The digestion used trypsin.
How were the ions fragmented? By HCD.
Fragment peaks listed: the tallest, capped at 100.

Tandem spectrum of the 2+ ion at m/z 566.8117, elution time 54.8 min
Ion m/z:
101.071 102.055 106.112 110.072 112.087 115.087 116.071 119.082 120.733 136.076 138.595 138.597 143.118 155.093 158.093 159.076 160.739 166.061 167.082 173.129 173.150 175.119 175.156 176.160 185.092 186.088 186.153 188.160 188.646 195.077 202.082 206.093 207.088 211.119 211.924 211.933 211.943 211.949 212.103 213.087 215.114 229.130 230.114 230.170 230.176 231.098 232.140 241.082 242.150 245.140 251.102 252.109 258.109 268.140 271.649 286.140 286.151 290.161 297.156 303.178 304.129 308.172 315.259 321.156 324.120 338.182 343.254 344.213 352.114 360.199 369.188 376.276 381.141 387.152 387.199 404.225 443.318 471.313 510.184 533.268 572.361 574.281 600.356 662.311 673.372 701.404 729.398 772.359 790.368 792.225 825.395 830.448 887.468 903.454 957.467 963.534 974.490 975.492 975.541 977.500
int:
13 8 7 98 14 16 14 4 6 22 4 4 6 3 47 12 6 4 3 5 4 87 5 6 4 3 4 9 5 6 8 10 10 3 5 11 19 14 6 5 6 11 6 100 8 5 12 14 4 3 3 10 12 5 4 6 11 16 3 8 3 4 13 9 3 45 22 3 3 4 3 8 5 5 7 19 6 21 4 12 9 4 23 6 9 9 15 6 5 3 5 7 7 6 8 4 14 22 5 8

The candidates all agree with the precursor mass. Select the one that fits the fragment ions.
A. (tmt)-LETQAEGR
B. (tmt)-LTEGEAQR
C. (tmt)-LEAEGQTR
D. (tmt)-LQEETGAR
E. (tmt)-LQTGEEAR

D; (tmt)-LQEETGAR. Totals of matched b and y ions: 5 for A, 5 for B, 5 for C, 12 for D and 7 for E.

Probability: 0.99
What each peak is: 230.17 (cleaved tag); 175.12 (y1); 158.09 (y1-NH3); 600.36 (b3); 343.25 (b1); 471.31 (b2); 404.23 (y4); 729.40 (b4); 112.09 (imm. R-NH3); 315.26 (a1); 101.07 (imm. Q); 533.27 (y5); 286.15 (y3-NH3); 229.13 (y2-NH3); 701.40 (a4); 572.36 (a3); 102.06 (imm. E); 303.18 (y3); 830.45 (b5); 387.20 (y4-NH3); 887.47 (b6); 230.11 (int TGA); 212.10 (int TGA-H2O); 443.32 (a2); 772.36 (y7-H2O); 662.31 (y6); 790.37 (y7); 387.15 (int QEE)